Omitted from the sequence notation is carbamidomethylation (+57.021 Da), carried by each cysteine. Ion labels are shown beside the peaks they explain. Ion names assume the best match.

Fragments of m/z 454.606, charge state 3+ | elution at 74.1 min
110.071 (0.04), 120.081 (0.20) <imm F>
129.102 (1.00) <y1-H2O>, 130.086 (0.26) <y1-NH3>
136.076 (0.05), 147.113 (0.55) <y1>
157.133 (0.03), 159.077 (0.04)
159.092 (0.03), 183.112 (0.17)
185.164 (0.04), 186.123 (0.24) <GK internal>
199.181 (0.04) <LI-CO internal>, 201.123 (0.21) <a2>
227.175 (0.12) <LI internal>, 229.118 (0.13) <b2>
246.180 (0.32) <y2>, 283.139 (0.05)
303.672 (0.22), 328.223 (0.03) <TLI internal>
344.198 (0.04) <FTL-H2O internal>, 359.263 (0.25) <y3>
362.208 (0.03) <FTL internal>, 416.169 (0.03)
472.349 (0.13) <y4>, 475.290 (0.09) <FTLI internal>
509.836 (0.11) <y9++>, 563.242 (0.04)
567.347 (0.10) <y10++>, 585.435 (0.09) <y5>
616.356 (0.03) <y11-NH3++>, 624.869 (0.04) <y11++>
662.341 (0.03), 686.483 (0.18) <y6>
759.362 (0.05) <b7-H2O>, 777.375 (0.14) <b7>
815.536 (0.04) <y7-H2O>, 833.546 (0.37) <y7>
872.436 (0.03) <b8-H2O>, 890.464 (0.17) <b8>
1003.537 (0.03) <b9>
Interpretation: LDDGKFTLILVK
Confidence: 99%
PTMs: none | Elemental formula: C64H108N14O18 | Monoisotopic mass: 1360.7966 Da | Cleavages seen: 10 of 11 | From protein: Diacylglycerol kinase (IGS65_001005, A0AAX1K3L6) | Taxon: Streptococcus mutans | Neutral mass: 1360.796 Da

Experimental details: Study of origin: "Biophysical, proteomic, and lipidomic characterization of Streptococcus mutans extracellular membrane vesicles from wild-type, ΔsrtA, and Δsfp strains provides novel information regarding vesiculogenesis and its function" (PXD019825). The material is from Streptococcus mutans serotype C. Digestion protease: trypsin. The mass spectrometer used for acquisition was Q Exactive HF.